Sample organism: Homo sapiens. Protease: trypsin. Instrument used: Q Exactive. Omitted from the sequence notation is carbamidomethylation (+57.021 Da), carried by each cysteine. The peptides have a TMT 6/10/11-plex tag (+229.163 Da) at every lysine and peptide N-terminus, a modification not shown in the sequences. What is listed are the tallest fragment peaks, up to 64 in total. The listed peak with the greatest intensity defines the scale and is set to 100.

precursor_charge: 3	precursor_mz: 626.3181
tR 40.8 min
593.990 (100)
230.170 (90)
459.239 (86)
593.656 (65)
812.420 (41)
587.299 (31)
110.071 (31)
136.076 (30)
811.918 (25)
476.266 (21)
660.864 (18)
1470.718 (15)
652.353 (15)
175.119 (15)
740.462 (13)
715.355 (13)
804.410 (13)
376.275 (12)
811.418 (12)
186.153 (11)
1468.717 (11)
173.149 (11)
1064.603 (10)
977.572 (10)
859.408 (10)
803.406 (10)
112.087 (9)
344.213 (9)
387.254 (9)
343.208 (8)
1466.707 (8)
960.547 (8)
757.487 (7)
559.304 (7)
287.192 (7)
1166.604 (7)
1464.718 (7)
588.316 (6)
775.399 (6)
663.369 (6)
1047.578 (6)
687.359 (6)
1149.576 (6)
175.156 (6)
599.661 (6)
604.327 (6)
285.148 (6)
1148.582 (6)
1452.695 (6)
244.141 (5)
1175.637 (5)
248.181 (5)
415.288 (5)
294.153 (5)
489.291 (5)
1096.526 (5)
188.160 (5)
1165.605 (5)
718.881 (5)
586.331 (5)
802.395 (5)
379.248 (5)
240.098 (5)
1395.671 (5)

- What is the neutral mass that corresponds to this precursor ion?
  Subtract 1.00728 from the m/z and multiply the result by 3: 1875.932 Da.

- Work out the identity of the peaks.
  112.087 -> R-NH3 immonium; 136.076 -> Y immonium; 175.119 -> y1; 230.170 -> whole tag; 244.141 -> y2-H3PO4; 287.192 -> b1; 343.208 -> y3-H3PO4; 344.213 -> b2; 379.248 -> y5-H3PO4++; 459.239 -> b3; 489.291 -> y7-H3PO4++; 559.304 -> a4; 587.299 -> b4; 593.656 -> prec-H3PO4+++; 593.990 -> prec-H3PO4+++ isotope; 660.864 -> y10-H3PO4++; 687.359 -> a5; 715.355 -> b5; 718.881 -> b10++; 757.487 -> y5-H3PO4; 802.395 -> b6; 859.408 -> b7; 977.572 -> y7-H3PO4; 1064.603 -> y8-H3PO4

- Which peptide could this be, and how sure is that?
  GGDQQSGYGKVS[Phospho]R
Chance of being right: 0.99
Runners-up: nothing close